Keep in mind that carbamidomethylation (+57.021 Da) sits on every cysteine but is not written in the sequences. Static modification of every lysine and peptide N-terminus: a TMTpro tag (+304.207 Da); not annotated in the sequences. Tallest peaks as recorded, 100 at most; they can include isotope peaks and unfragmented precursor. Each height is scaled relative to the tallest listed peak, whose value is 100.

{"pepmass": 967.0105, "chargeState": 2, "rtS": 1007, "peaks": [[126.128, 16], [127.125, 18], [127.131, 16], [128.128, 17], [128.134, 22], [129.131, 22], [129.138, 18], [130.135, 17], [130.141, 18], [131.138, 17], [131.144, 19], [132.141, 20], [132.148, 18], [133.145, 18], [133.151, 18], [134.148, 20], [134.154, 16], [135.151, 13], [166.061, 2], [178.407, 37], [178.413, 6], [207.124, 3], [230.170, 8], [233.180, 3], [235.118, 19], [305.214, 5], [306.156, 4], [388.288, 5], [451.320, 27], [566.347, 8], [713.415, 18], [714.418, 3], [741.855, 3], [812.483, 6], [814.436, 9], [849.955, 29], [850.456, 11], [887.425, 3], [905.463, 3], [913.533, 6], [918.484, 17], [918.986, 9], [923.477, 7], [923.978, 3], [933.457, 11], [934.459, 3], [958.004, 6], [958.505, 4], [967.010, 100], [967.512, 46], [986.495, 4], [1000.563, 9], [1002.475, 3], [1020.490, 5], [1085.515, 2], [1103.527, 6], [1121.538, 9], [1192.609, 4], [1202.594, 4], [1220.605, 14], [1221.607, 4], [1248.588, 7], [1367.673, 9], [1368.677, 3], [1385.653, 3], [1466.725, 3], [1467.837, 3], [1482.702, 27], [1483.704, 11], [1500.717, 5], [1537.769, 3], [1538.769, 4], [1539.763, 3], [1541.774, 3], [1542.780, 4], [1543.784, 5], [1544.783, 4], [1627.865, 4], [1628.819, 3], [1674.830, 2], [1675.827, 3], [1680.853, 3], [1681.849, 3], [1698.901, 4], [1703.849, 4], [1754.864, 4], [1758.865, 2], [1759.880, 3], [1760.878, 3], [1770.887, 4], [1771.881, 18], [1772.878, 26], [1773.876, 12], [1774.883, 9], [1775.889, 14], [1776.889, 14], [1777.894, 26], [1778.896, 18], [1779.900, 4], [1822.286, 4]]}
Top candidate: PHACYSTVFDK
Est. probability: 99%
Competing matches: none close
Modified residues: only the fixed ones; Chemical formula: C75[13C]14H135N17[15N]4O24S; Error: +0.2 ppm; Share of listed intensity explained: 62%; Cleavages seen: 6 of 10; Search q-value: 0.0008; Organism: Bos taurus; Cleavage: one end was not made by the enzyme; Order not fixed by the main ion series: P1-Y5
Peaks accounted for: {"967.010": "p++", "967.512": "p++ iso1", "1482.702": "b10", "451.320": "y1", "128.134": "reporter", "129.131": "reporter", "132.141": "reporter", "134.148": "reporter", "131.144": "reporter", "127.125": "reporter", "133.145": "reporter", "130.141": "reporter", "133.151": "reporter", "132.148": "reporter", "129.138": "reporter", "713.415": "y3", "130.135": "reporter", "131.138": "reporter", "128.128": "reporter", "134.154": "reporter", "127.131": "reporter", "126.128": "reporter", "1220.605": "b8", "135.151": "reporter", "1483.704": "b10 iso1", "933.457": "b5", "1000.563": "y6", "1367.673": "b9", "1121.538": "b7", "566.347": "y2", "1103.527": "b7-H2O", "958.004": "p-H2O++", "913.533": "y5", "812.483": "y4", "1020.490": "b6", "305.214": "intact tag", "1192.609": "a8", "1221.607": "b8 iso1", "1202.594": "b8-H2O", "958.505": "p-H2O++ iso1", "905.463": "a5", "1368.677": "b9 iso1", "934.459": "b5 iso1", "741.855": "b10++", "1002.475": "b6-H2O", "714.418": "y3 iso1"}

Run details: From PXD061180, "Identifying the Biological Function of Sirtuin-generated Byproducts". Organism: Homo sapiens. Sample details: strain: HCT116; material: cell lysate; extract: soluble fraction after 48-58 °C heat gradient; multiplexed treatments: water control, O-acetyl-ADP-ribose, ADP-ribose, nicotinamide, NAD, AMP (1 mM each). Enzyme: trypsin. Instrument: Orbitrap Fusion Lumos, HCD.